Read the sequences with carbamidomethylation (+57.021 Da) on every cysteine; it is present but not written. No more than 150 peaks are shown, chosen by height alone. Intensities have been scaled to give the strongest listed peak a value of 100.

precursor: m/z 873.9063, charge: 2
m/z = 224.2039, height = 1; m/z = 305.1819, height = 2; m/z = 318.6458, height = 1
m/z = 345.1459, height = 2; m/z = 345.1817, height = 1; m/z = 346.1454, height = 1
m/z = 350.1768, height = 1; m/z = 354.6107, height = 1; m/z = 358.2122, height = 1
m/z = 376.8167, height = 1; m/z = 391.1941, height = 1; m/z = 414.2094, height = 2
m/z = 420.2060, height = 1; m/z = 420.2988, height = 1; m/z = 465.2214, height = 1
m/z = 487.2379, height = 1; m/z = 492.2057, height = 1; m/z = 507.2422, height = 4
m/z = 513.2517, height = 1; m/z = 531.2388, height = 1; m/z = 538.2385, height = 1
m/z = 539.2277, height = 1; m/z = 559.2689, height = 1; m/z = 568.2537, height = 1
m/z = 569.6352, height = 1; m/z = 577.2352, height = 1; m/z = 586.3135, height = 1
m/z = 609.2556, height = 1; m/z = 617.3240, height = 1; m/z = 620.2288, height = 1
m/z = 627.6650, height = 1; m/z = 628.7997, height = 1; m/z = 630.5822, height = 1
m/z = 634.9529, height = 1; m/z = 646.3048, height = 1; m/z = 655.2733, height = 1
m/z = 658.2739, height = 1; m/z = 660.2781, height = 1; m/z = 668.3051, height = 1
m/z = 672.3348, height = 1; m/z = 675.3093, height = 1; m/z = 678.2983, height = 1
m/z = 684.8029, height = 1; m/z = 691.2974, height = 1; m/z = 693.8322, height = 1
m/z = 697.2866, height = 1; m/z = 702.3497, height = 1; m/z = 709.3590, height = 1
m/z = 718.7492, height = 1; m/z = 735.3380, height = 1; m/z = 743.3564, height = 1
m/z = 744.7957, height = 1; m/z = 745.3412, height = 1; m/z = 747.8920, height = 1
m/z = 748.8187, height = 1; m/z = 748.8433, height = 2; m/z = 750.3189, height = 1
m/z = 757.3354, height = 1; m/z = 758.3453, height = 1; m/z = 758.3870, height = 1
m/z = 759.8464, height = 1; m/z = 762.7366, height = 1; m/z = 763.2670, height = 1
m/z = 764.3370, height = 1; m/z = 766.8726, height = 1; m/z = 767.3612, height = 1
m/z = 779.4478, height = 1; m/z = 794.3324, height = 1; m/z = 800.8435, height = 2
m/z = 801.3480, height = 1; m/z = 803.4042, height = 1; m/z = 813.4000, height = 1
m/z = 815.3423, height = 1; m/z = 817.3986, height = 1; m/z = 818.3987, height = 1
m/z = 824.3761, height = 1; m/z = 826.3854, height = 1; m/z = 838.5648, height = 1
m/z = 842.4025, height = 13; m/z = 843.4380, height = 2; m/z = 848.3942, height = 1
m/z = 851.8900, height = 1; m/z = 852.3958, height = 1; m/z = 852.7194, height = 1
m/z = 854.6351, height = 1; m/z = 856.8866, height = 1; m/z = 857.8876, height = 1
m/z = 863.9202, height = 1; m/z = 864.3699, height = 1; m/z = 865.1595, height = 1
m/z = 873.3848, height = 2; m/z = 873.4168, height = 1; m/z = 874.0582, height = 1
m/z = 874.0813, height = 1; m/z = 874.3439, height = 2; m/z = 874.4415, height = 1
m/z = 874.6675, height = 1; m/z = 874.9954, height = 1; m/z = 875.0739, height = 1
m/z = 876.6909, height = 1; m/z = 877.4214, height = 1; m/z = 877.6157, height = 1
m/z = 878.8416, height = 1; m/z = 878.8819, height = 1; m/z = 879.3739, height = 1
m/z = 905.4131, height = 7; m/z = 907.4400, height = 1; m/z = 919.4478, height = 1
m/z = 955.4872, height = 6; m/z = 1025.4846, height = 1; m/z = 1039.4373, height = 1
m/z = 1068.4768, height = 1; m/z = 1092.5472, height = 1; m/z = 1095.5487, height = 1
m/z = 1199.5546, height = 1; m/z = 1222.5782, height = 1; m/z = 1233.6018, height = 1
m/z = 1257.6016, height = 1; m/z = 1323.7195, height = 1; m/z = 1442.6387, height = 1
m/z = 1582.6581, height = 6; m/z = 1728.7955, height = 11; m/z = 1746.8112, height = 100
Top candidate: NTEFYHIPTHSDASK, probability 0.99
Mods: none
Monoisotopic mass: 1745.8009 Da
Bond coverage: 10 of 14
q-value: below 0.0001
From protein: PDZ and LIM domain protein 5 (Pdlim5, Q8CI51)
Species: Mus musculus
Stretches of unproven order: N1-E3, T9-H10, S14-K15
Fragment annotation: y3 = 305.1819 | b3 = 345.1459 | y4 = 420.2060 | b4 = 492.2057 | y5 = 507.2422 | b5 = 655.2733 | y7 = 745.3412 | b13-17^2 = 748.8187 | b13^2 = 757.3354 | y8 = 842.4025 | a7 = 877.4214 | b7 = 905.4131 | y9 = 955.4872 | y10 = 1092.5472 | b10-18 = 1222.5782 | b12 = 1442.6387 | precursor = 1746.8112

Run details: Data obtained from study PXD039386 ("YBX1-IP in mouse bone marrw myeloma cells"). Origin (species): Mus musculus. Cell lysis, YBX1 immunoprecipitation, SDS-PAGE, in-gel reduction (DTT), alkylation (iodoacetamide) and trypsin digestion, peptide extraction with acetonitrile/formic acid; LC-MS/MS on Q Exactive HF. Recorded for this sample: material: bone marrow myeloma cells; treatment: immunoprecipitation with anti-YBX1 antibody; extract: YBX1 immunoprecipitate, in-gel trypsin digest. The digesting enzyme was trypsin. Fragment spectra were generated by CID and measured on Q Exactive HF.